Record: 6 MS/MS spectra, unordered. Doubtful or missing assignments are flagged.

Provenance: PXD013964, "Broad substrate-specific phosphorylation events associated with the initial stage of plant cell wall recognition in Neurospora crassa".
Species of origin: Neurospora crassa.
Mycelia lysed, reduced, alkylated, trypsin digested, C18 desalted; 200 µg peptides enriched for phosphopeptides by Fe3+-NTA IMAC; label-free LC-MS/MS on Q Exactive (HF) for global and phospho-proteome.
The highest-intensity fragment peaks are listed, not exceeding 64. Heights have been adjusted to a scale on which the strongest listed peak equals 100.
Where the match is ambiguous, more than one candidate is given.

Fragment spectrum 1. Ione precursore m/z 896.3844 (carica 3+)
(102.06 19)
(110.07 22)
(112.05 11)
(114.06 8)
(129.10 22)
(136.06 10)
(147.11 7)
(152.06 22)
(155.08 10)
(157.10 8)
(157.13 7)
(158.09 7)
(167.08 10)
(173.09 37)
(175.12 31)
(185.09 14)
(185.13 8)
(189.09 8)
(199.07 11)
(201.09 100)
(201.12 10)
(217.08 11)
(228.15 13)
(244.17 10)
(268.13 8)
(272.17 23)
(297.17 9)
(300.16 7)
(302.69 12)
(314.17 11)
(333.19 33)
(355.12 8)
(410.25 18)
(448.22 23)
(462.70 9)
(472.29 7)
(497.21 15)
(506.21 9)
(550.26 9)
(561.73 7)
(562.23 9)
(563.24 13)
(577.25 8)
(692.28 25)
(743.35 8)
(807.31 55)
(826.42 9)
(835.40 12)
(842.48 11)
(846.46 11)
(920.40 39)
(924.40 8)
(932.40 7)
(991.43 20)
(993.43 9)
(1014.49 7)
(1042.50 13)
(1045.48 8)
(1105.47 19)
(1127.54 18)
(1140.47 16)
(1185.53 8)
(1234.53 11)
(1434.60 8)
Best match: RAS(ph)LSTNNSELAEENAIDEDDSAR
Confidence in the match: 95%
Molecular formula: C102H168N33O50P; Monoisotopic mass: 2686.1355 Da; Intensity explained: 69%
Assignments:
- imm. E, 102.06
- LA-CO internal, 157.13
- y1-NH3, 158.09
- AE-CO internal, 173.09
- y1, 175.12
- LA internal, 185.13
- ST internal, 189.09
- SE-H2O internal, 199.07
- AE internal, 201.09
- LS internal, 201.12
- SE internal, 217.08
- b2, 228.15
- b3-H3PO4, 297.17
- AID internal, 300.16
- ELA internal, 314.17
- y3, 333.19
- b4-H3PO4, 410.25
- y4, 448.22
- b8²⁺, 462.70
- b9-H2O²⁺, 497.21
- b9²⁺, 506.21
- b10-H2O²⁺, 561.73
- b10-NH3²⁺, 562.23
- y5, 563.24
- b5-H2O, 577.25
- y6, 692.28
- y7, 807.31
- b8-H3PO4, 826.42
- b16-H3PO4²⁺, 835.40
- y8, 920.40
- b8, 924.40
- y9, 991.43
- b9-H2O, 993.43
- b10-H3PO4, 1042.50
- y10, 1105.47
- b10, 1140.47
- y11, 1234.53
- y13, 1434.60

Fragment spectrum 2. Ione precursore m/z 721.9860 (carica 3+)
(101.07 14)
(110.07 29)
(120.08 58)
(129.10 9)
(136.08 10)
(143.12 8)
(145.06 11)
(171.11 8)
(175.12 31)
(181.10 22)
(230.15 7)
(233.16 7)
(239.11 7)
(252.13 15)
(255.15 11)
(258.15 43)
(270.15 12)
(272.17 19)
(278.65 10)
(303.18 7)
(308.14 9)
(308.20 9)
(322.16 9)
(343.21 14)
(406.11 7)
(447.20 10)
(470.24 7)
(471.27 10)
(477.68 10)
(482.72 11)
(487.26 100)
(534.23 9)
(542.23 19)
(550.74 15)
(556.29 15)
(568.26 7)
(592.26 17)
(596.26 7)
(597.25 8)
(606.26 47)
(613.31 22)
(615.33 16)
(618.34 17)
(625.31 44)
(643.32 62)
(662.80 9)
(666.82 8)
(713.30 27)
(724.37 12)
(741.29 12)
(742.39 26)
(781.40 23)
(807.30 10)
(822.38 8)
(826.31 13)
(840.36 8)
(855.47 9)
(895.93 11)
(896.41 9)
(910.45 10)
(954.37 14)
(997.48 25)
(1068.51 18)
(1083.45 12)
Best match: SGIFSSHHDDQLVSS(ph)PSQR
Confidence in the match: 98%
Molecular formula: C87H135N28O35P; Monoisotopic mass: 2162.9382 Da; Intensity explained: 51%
Assignments:
- imm. Q, 101.07
- imm. H, 110.07
- imm. F, 120.08
- GI-CO internal, 143.12
- b2, 145.06
- GI internal, 171.11
- y1, 175.12
- a3, 230.15
- b3, 258.15
- y5-H3PO4²⁺, 278.65
- y2, 303.18
- y6-H3PO4²⁺, 322.16
- y4-NH3, 470.24
- y4, 487.26
- b10²⁺, 542.23
- y5-H3PO4, 556.29
- b11-H2O²⁺, 597.25
- b11²⁺, 606.26
- y6-H3PO4, 643.32
- b12²⁺, 662.80
- y6, 741.29
- y7-H3PO4, 742.39
- y7, 840.36
- y8-H3PO4, 855.47
- b10, 1083.45

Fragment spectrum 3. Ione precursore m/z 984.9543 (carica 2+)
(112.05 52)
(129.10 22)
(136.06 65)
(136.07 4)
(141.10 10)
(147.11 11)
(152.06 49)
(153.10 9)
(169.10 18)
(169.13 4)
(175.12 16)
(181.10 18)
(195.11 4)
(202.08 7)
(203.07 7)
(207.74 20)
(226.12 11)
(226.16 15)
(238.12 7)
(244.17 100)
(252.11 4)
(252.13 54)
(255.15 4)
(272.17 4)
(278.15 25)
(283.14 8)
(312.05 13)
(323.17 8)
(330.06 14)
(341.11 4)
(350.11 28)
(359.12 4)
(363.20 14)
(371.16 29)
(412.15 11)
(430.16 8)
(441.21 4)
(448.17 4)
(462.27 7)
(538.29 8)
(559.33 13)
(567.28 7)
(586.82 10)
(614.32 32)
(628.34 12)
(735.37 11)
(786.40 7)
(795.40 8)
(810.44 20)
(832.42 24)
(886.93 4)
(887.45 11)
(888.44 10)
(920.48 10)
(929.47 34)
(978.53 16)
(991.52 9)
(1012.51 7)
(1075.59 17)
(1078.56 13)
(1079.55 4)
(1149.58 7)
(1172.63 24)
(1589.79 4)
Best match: SDSSAPAT(ph)PPPAPVPSADPK
Confidence in the match: 98%
Molecular formula: C82H130N21O33P; Monoisotopic mass: 1967.8878 Da; Intensity explained: 40%
Assignments:
- y1-H2O, 129.10
- y1, 147.11
- b2, 203.07
- y2-H2O, 226.16
- y2, 244.17
- PAT(ph) internal, 350.11
- b4-H2O, 359.12
- PPPA internal, 363.20
- PSAD internal, 371.16
- b5-H2O, 430.16
- b5, 448.17
- PPAPV internal, 462.27
- y11²⁺, 538.29
- PPPAPV internal, 559.33
- PVPSAD internal, 567.28
- y12²⁺, 586.82
- y6, 614.32
- y13-H3PO4²⁺, 628.34
- y8, 810.44
- y10, 978.53
- y11, 1075.59
- y12, 1172.63

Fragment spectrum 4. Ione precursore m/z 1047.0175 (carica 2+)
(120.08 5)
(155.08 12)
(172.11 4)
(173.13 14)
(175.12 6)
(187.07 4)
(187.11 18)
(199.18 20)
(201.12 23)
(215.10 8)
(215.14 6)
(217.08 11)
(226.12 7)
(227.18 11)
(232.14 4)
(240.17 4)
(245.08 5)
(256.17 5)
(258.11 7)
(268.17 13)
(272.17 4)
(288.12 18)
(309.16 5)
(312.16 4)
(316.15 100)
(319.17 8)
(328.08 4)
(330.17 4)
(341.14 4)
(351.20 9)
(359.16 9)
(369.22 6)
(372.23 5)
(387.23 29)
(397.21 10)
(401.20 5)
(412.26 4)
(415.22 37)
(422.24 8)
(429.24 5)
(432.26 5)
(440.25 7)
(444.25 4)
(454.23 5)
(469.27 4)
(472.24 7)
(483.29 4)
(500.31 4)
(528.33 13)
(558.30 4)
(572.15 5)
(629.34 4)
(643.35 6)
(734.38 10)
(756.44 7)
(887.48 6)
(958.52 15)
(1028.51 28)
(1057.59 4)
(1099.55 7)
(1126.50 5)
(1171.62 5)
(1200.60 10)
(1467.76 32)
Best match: SLDVIPGLTAPNSTAGS(ph)ISGR
Confidence in the match: 95%
Molecular formula: C85H146N25O34P; Monoisotopic mass: 2092.0202 Da; Intensity explained: 61%
Assignments:
- PG internal, 155.08
- a2, 173.13
- y1, 175.12
- DV-CO internal, 187.11
- b2, 201.12
- DV internal, 215.10
- LT internal, 215.14
- y2, 232.14
- IPG internal, 268.17
- b3, 316.15
- y3, 319.17
- PGLT internal, 369.22
- a4, 387.23
- b4-H2O, 397.21
- b4, 415.22
- y4, 432.26
- PGLTA internal, 440.25
- y6-H3PO4, 558.30
- y7-H3PO4, 629.34
- y16-H3PO4²⁺, 734.38
- y11-H3PO4, 1028.51
- y12-H3PO4, 1099.55
- y11, 1126.50
- y13-H3PO4, 1200.60
- y16-H3PO4, 1467.76

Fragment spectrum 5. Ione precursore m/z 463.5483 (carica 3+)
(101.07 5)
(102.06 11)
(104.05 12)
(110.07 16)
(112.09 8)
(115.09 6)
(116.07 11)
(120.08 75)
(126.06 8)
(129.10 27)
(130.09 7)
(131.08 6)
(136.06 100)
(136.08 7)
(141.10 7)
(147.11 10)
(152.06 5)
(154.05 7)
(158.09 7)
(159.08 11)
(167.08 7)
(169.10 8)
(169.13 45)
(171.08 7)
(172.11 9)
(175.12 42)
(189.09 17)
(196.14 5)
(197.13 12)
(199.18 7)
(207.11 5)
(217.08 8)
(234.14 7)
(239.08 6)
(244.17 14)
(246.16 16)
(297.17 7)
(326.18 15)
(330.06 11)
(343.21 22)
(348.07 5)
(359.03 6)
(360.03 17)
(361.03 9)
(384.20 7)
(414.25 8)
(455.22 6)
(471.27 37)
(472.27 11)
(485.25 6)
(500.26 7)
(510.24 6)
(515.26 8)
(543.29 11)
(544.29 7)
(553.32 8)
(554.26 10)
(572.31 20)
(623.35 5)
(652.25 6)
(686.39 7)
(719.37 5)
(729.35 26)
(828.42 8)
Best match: RGT(ph)STSFTGAPAR
Confidence in the match: 45%
Lower-ranked matches: RGTS(ph)TSFTGAPAR (prob. 30%); RGTSTS(ph)FTGAPAR (prob. 15%); RGTST(ph)SFTGAPAR (prob. 5%)
The fragments leave the site open.
Assignments, taking the likeliest candidate:
- imm. R-NH3, 112.09
- imm. F, 120.08
- y1-NH3, 158.09
- y3²⁺, 172.11
- y1, 175.12
- y2, 246.16
- b3-H3PO4, 297.17
- y3-NH3, 326.18
- y3, 343.21
- b4-H3PO4, 384.20
- y4, 414.25
- y5, 471.27
- y5 13C, 472.27
- b5-H3PO4, 485.25
- y6, 572.31
- b6-H2O, 652.25

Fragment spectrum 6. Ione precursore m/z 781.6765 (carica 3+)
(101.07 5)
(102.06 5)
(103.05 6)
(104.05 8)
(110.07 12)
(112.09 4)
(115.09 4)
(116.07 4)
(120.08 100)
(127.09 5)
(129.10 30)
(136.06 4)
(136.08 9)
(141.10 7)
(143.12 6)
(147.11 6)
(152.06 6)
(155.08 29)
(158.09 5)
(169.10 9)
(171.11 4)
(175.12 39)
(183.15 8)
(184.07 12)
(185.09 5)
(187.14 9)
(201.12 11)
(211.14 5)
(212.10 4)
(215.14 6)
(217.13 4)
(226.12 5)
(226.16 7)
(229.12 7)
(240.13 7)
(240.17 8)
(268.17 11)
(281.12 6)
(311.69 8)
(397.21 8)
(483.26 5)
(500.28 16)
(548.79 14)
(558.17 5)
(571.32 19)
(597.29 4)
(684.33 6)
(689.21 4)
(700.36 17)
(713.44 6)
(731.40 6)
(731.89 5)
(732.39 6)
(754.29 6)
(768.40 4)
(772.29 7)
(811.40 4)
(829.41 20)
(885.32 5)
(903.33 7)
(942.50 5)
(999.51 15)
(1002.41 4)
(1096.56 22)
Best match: TIS(ph)EDDEMVFPGIEEAPLDR
Confidence in the match: 95%
Molecular formula: C97H152N23O40PS; Monoisotopic mass: 2342.0025 Da; Intensity explained: 68%
Assignments:
- imm. E, 102.06
- imm. M, 104.05
- imm. R-NH3, 112.09
- imm. F, 120.08
- PG-CO internal, 127.09
- AP-CO internal, 141.10
- GI-CO internal, 143.12
- PG internal, 155.08
- y1-NH3, 158.09
- AP internal, 169.10
- GI internal, 171.11
- y1, 175.12
- PL-CO internal, 183.15
- a2, 187.14
- LD-CO internal, 201.12
- PL internal, 211.14
- b2, 215.14
- LD internal, 229.12
- PGI internal, 268.17
- PGIE internal, 397.21
- y4-NH3, 483.26
- y4, 500.28
- y10²⁺, 548.79
- y5, 571.32
- PGIEEA internal, 597.29
- y6, 700.36
- y7-H2O, 811.40
- y7, 829.41
- b8-H3PO4, 903.33
- y8, 942.50
- y9, 999.51
- b9-H3PO4, 1002.41
- y10, 1096.56